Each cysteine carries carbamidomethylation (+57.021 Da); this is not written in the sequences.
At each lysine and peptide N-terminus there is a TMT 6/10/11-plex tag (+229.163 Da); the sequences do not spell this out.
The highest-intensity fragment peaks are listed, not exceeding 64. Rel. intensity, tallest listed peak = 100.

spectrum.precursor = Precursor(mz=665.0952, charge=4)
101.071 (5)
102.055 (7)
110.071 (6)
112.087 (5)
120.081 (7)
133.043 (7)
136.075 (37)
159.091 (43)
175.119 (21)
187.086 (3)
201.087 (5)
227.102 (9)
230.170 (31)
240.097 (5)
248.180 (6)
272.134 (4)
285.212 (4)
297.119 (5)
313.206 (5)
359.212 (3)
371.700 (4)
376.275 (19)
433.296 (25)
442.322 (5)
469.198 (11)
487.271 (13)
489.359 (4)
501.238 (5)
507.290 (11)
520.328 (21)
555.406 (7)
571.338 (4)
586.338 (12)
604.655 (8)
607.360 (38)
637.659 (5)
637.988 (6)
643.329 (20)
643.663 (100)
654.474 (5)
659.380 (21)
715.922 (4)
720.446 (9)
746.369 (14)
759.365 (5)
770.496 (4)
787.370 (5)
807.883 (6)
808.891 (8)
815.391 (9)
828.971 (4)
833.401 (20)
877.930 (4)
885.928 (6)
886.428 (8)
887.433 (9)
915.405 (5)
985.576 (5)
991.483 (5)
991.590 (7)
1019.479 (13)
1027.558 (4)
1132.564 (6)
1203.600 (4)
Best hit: EQVCSWLAEQGLGSYLSSGK (99%)
Monoisotopic mass: 2656.3572 Da; Error: -2.1 ppm; Backbone bonds with an ion: 14 of 19; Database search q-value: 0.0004; Taxon: Mus musculus; Measured neutral mass: 2656.352 Da; Order taken from the database: E9-L12, G13-Y15
Ion assignments:
101.071 (5) = immonium Q
102.055 (7) = immonium E
110.071 (6) = unassigned
112.087 (5) = unassigned
120.081 (7) = unassigned
133.043 (7) = immonium C(cam)
136.075 (37) = immonium Y
159.091 (43) = immonium W
175.119 (21) = unassigned
187.086 (3) = unassigned
201.087 (5) = internal AE
227.102 (9) = unassigned
230.170 (31) = whole tag
240.097 (5) = unassigned
248.180 (6) = unassigned
272.134 (4) = unassigned
285.212 (4) = unassigned
297.119 (5) = unassigned
313.206 (5) = unassigned
359.212 (3) = b(1)
371.700 (4) = unassigned
376.275 (19) = y(1)
433.296 (25) = y(2)
442.322 (5) = unassigned
469.198 (11) = unassigned
487.271 (13) = b(2)
489.359 (4) = unassigned
501.238 (5) = unassigned
507.290 (11) = unassigned
520.328 (21) = y(3)
555.406 (7) = unassigned
571.338 (4) = unassigned
586.338 (12) = b(3)
604.655 (8) = unassigned
607.360 (38) = y(4)
637.659 (5) = unassigned
637.988 (6) = unassigned
643.329 (20) = unassigned
643.663 (100) = unassigned
654.474 (5) = unassigned
659.380 (21) = unassigned
715.922 (4) = unassigned
720.446 (9) = y(5)
746.369 (14) = b(4)
759.365 (5) = unassigned
770.496 (4) = unassigned
787.370 (5) = unassigned
807.883 (6) = unassigned
808.891 (8) = unassigned
815.391 (9) = b(5)-H2O
828.971 (4) = unassigned
833.401 (20) = b(5)
877.930 (4) = unassigned
885.928 (6) = unassigned
886.428 (8) = unassigned
887.433 (9) = unassigned
915.405 (5) = unassigned
985.576 (5) = unassigned
991.483 (5) = a(6)
991.590 (7) = unassigned
1019.479 (13) = b(6)
1027.558 (4) = y(8)
1132.564 (6) = b(7)
1203.600 (4) = b(8)

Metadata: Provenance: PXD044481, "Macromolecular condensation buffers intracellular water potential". The origin of the sample is Mus musculus. Conditions of this sample: material: primary lung fibroblasts; tmt channels: control, hypoosmotic, hyperosmotic, low temperature, high temperature (duplicates) mixed in one run. Cleavage enzyme: trypsin. The peptide ions were fragmented by HCD; the mass spectrometer was Q Exactive.